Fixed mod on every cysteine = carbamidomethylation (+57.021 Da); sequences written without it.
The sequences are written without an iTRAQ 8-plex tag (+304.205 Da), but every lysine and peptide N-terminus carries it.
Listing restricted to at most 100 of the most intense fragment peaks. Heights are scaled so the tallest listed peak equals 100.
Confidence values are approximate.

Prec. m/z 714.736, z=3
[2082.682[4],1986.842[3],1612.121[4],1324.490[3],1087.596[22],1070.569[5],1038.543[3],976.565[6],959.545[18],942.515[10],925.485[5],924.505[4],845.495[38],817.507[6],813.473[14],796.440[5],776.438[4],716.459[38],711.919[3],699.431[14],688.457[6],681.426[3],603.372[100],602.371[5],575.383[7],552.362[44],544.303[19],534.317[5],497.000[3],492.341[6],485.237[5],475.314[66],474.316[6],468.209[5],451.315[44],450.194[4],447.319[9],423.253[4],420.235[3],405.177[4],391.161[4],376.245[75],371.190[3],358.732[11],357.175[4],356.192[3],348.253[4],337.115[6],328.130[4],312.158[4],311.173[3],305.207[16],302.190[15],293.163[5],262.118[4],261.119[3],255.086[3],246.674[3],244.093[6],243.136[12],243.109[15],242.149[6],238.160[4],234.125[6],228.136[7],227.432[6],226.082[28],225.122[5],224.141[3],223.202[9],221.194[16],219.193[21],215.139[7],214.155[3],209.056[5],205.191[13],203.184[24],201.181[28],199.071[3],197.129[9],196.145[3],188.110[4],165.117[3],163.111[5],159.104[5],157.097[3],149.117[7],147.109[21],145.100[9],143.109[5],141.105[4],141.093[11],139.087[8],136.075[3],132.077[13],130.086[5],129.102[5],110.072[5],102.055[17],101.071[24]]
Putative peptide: AVQLENQLENFTK (prob. 0.99)
Mods: only the fixed ones | Elemental formula: C81[13C]14H156N24[15N]2O29 | Theoretical neutral mass: 2141.1942 Da | Cleavages seen: 12 of 12 | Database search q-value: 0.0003 | From protein: Mitofusin 1 (MFN1, A0A452FI95) | Location: 724-736 | Species: Capra hircus | Measured neutral mass: 2141.186 Da | Order not shown by the fragments: none
Peaks accounted for:
101.071 → Q immonium
102.055 → E immonium
214.155 → internal QL-28
226.082 → internal EN-18
242.149 → internal QL
243.109 → internal NQ
244.093 → internal EN
262.118 → internal NF
348.253 → a1
356.192 → internal NQL
357.175 → internal LEN
371.190 → internal QLE
376.245 → b1
391.161 → internal ENF
447.319 → a2
451.315 → y1
475.314 → b2
552.362 → y2
575.383 → a3
603.372 → b3
681.426 → y3-18
688.457 → a4
699.431 → y3
716.459 → b4
796.440 → y4-17
813.473 → y4
817.507 → a5
845.495 → b5
924.505 → y5-18
925.485 → y5-17
942.515 → y5
959.545 → b6
1070.569 → b7-17
1087.596 → b7

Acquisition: The sample comes from Capra hircus. The sample: strain: Anhui white goat; material: ovary; itraq mix: prepubertal and pubertal ovaries. Cleavage enzyme: trypsin. Run on Q Exactive HF.